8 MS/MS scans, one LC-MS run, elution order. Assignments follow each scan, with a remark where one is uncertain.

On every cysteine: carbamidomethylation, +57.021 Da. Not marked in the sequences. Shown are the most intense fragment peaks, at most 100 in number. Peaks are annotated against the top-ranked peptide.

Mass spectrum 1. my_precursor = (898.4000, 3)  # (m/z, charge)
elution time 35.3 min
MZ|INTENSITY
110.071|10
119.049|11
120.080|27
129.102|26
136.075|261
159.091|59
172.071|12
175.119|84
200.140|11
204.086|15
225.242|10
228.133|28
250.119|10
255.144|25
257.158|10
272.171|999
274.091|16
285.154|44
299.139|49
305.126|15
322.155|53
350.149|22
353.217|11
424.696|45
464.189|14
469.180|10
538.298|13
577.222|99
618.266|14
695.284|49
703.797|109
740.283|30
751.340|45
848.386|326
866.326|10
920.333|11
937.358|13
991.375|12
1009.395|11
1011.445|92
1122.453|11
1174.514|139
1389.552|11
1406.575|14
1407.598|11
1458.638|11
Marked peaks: immonium Y (136.075), immonium W (159.091), internal NG (172.071), y1 (175.119), internal NL-CO (200.140), internal NL (228.133), y2-NH3 (255.144), y2 (272.171), internal LNG (285.154), a2 (322.155), b2 (350.149), y8++ (424.696), b3 (464.189), internal PGGSYD (577.222), y7 (751.340), y8 (848.386), b6 (866.326), b7-NH3 (920.333), b7 (937.358), b8-NH3 (991.375), y9 (1011.445), b9 (1122.453), y10 (1174.514), b12-NH3 (1389.552), b12 (1406.575), y13 (1458.638)
Assignment: WYNNCQAANLNGIYYPGGSYDPR - firm, 99%
Mass error: +0.6 ppm
Organism: Homo sapiens
Measured neutral mass: 2692.178 Da

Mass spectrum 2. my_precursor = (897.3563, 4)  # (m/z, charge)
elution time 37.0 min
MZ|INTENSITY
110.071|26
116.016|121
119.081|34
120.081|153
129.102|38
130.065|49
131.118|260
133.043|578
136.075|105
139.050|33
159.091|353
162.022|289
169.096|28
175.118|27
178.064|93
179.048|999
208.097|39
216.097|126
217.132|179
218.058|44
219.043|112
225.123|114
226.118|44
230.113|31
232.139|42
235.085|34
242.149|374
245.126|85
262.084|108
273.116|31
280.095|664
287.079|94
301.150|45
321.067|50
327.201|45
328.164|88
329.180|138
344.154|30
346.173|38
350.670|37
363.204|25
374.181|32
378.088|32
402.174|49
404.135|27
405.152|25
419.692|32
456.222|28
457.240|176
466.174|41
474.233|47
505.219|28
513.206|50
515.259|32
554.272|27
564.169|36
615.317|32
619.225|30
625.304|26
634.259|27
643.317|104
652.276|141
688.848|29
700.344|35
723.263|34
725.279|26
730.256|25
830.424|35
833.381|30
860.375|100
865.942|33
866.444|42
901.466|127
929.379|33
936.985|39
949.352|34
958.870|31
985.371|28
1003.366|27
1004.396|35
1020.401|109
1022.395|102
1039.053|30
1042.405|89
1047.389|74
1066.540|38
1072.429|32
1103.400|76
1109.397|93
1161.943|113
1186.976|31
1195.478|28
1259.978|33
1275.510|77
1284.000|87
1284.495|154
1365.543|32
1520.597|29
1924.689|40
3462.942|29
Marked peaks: immonium H (110.071), immonium F (120.081), immonium C(cam) (133.043), immonium W (159.091), internal PA (169.096), y1 (179.048), internal QS (216.097), internal PF-CO (217.132), internal GC (218.058), b2-NH3 (225.123), internal PAG (226.118), internal TQ (230.113), b2 (242.149), internal PF (245.126), y2-H2O (262.084), y2 (280.095), internal TQA (301.150), internal CC (321.067), internal PFT-H2O (328.164), b3 (329.180), internal QSGA (344.154), internal PFT (346.173), internal GCC (378.088), internal SGAW (402.174), internal WGC (404.135), b5 (457.240), y4-H2O (466.174), internal PFTQ (474.233), internal WGCC (564.169), b6-H2O (625.304), y6-H2O (634.259), b6 (643.317), y6 (652.276), b7 (700.344), b8 (860.375), b9-NH3 (1003.366), b9 (1020.401), y17++ (1047.389), y9 (1109.397), y19++ (1161.943), y21++ (1284.000), y21++ M+1 (1284.495)
Assignment: LQSGAWGCCPFTQAVCCEDHIHCCPAGFTC - good, 90%
Mass error: +1.4 ppm
Organism: Homo sapiens
Measured neutral mass: 3585.396 Da

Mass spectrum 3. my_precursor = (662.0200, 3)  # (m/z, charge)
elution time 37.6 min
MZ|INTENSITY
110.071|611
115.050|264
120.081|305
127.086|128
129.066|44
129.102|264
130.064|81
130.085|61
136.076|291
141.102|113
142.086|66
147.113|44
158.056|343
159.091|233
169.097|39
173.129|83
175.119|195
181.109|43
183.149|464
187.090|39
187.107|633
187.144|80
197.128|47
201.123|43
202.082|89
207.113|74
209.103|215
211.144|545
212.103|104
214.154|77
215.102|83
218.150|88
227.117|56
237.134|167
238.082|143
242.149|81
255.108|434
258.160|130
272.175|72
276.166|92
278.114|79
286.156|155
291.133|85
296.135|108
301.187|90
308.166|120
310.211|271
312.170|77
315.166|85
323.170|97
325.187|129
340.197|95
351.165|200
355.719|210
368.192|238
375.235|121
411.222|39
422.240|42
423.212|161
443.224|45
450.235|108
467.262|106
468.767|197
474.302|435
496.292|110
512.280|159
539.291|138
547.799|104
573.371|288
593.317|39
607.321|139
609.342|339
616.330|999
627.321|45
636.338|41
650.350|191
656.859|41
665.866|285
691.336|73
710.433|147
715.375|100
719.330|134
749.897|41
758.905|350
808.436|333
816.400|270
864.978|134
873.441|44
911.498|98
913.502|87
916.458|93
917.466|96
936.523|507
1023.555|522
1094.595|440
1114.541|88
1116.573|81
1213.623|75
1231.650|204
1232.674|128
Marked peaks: immonium H (110.071), b1 (158.056), immonium W (159.091), internal VT-CO (173.129), y1 (175.119), internal HA-CO (181.109), internal PL-CO (183.149), internal VT (201.123), internal HA (209.103), internal PL (211.144), a2 (227.117), internal VH (237.134), b2-NH3 (238.082), b2 (255.108), internal VW-CO (258.160), y2 (276.166), internal VW (286.156), internal HAS (296.135), internal PLV (310.211), a3 (340.197), b3-NH3 (351.165), y6++ (355.719), b3 (368.192), y3 (375.235), internal WVH (423.212), b4-NH3 (450.235), b4 (467.262), y8++ (468.767), y4 (474.302), internal PLVW (496.292), y9++ (512.280), y10-NH3++ (539.291), y10++ (547.799), y5 (573.371), y11-H2O++ (607.321), y16+++ (609.342), y11++ (616.330), y12-H2O++ (656.859), y12++ (665.866), y6 (710.433), y13-H2O++ (749.897), y13++ (758.905), y14++ (808.436), y15++ (864.978), y16++ (913.502), y8 (936.523), y9 (1023.555), y10 (1094.595), y11 (1231.650)
Assignment: (+43.01)-NPLVWVHASPEHVVVTR isolated at M+1 - good, 90%
Organism: Homo sapiens
Measured neutral mass: 1983.038 Da (M+1 peak)

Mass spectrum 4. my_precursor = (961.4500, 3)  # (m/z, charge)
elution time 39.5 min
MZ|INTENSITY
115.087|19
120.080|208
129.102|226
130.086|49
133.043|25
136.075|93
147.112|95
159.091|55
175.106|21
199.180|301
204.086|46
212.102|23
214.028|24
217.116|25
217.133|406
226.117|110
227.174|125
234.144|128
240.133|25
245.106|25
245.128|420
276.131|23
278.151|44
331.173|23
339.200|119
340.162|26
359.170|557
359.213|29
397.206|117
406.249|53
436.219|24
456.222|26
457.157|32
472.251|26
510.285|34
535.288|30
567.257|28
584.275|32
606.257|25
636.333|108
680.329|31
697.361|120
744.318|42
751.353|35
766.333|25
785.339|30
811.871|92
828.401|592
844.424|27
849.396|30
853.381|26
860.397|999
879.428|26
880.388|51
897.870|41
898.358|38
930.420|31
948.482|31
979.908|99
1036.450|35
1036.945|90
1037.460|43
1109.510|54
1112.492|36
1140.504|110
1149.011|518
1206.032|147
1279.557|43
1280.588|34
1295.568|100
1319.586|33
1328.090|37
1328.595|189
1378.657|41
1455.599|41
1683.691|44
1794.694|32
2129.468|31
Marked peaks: immonium F (120.080), y1-H2O (129.102), y1-NH3 (130.086), immonium C(cam) (133.043), y1 (147.112), a2 (199.180), b2 (227.174), y2 (278.151), internal PQL (339.200), internal NPQ (340.162), internal PFN (359.170), y3 (406.249), internal PFNP (456.222), internal LPFN (472.251), y4 (535.288), internal PFNPQ (584.275), y5 (636.333), internal PFNPQL (697.361), y6 (751.353), y21+++ (853.381), y7 (879.428), y15-NH3++ (897.870), y16++ (979.908), y17++ (1036.450), y17++ M+1 (1036.945), y9 (1109.510), y19-NH3++ (1140.504), y19++ (1149.011), y20++ (1206.032), y21++ (1279.557), y11 (1295.568), y22-NH3++ (1319.586), y22++ (1328.090), y22++ M+1 (1328.595), y12 (1455.599), y14 (1683.691), y15-NH3 (1794.694)
Assignment: LLPFNPQLFQNNCGETEQDTEKMK isolated at M+1 - fair, 75%; or LLPFN(+0.98)PQLFQNNCGETEQDTEKMK - speculative, 10%
Organism: Homo sapiens
Measured neutral mass: 2881.328 Da (M+1 peak)

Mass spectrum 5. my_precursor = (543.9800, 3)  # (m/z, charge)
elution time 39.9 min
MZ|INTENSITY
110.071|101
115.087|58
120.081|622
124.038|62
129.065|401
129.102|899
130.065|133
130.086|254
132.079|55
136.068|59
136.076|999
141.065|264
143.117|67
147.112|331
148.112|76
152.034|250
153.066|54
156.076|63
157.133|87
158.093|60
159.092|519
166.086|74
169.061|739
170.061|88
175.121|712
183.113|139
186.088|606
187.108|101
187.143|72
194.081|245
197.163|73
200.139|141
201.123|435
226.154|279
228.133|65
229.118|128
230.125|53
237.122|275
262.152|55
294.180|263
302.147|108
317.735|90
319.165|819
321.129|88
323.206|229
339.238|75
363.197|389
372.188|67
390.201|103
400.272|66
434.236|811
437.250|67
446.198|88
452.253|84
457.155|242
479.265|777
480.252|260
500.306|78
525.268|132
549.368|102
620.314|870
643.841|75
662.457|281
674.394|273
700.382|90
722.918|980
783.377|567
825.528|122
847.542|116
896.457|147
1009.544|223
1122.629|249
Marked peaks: immonium Y (136.076), a2 (158.093), immonium W (159.092), b2-NH3 (169.061), y1 (175.121), b2 (186.088), internal PK (226.154), y5-NH3++ (302.147), internal PPK (323.206), internal PKL (339.238), y3 (363.197), y4 (434.236), y5 (620.314), internal PPKLLI (662.457), y11++ (674.394), y12++ (722.918), y6 (783.377), b8 (847.542), y7 (896.457), y8 (1009.544), y9 (1122.629)
Assignment: GQPPKLLIYWASTR - good, 90%
Mass error: +8.8 ppm
Organism: Homo sapiens
Measured neutral mass: 1628.918 Da

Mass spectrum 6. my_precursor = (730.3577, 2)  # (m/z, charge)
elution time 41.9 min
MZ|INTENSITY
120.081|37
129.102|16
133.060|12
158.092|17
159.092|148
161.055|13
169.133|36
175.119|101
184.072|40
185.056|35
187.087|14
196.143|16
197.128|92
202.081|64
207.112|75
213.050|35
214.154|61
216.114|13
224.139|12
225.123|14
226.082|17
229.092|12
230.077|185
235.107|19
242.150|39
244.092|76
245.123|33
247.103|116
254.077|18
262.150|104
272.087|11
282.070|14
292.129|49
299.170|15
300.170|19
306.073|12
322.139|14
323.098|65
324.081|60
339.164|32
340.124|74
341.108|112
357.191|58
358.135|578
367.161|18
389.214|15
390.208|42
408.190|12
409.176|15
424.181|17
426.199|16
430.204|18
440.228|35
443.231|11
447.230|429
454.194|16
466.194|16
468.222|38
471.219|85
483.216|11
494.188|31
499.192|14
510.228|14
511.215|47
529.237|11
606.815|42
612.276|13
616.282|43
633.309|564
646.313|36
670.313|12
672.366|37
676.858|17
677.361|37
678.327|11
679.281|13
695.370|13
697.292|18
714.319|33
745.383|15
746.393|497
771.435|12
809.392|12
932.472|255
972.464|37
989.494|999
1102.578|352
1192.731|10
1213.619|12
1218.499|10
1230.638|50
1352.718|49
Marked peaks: y1-NH3 (158.092), immonium W (159.092), y1 (175.119), a2 (202.081), b2-NH3 (213.050), internal QL-CO (214.154), b2 (230.077), internal QL (242.150), internal DQ (244.092), y2-NH3 (245.123), y2 (262.150), internal QLG (299.170), internal WL (300.170), b3-H2O (340.124), b3-NH3 (341.108), internal LGW (357.191), b3 (358.135), y3 (390.208), y4-NH3 (430.204), y4 (447.230), b4-NH3 (454.194), b4 (471.219), b5-H2O (510.228), b5-NH3 (511.215), y10-H2O++ (606.815), y5-NH3 (616.282), y5 (633.309), b6-NH3 (697.292), b6 (714.319), y6 (746.393), b7-H2O (809.392), y7 (932.472), y8-NH3 (972.464), y8 (989.494), y9 (1102.578), y10-NH3 (1213.619), y10 (1230.638)
Assignment: NDQLGWLWGQSR - firm, 99%
Mass error: +0.3 ppm
Organism: Homo sapiens
Measured neutral mass: 1458.701 Da

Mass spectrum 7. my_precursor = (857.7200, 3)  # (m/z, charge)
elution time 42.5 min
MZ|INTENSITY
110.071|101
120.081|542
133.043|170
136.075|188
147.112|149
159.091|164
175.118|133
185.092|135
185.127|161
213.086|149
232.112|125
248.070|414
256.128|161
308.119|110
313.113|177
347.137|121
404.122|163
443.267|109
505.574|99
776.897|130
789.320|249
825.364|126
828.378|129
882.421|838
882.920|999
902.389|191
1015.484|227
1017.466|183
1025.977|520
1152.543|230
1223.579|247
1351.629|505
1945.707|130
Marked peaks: immonium H (110.071), immonium F (120.081), immonium C(cam) (133.043), y1 (175.118), internal DP-CO (185.092), internal DP (213.086), internal SC (248.070), y4-NH3++ (313.113), internal SCV (347.137), b4-H2O (404.122), y5 (789.320), y15++ (882.421), b18-H2O++ (882.920), y7 (1015.484), y18-NH3++ (1017.466), y18++ (1025.977), y8 (1152.543), y9 (1223.579), y11 (1351.629)
Assignment: SSSCVATDPDSIGAAHLIFCCFR - good, 90%
Mass error: +1.1 ppm
Organism: Homo sapiens
Measured neutral mass: 2570.138 Da

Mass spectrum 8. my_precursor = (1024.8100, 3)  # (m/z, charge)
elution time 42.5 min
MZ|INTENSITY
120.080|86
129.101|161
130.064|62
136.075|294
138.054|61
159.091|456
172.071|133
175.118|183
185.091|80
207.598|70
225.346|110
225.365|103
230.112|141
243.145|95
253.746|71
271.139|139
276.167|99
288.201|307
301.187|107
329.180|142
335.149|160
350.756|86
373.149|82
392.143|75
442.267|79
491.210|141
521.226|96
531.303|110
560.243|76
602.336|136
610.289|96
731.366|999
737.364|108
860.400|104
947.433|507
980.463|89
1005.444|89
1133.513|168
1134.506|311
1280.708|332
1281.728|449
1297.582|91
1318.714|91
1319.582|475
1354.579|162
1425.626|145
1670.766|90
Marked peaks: immonium W (159.091), b2 (172.071), y1 (175.118), a3 (243.145), b3 (271.139), y2 (335.149), internal WGE (373.149), y3 (521.226), y5 (731.366), y6 (860.400), y7 (947.433), y8 (1133.513), y10 (1319.582)
Assignment: GNVLGNTHVVESQSGSWGEWSEPLWCR isolated at M+1 - good, 90%
Organism: Homo sapiens
Measured neutral mass: 3071.408 Da (M+1 peak)

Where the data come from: The sample was prepared from Homo sapiens. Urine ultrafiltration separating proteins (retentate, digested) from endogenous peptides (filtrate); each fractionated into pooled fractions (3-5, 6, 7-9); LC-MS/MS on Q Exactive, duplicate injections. Recorded for this sample: material: urine; clinical group: healthy; extract: protein fraction (ultrafiltration retentate, digested); fraction: fraction 6; method: LC-MS/MS, Q Exactive. Which fragmentation method? HCD.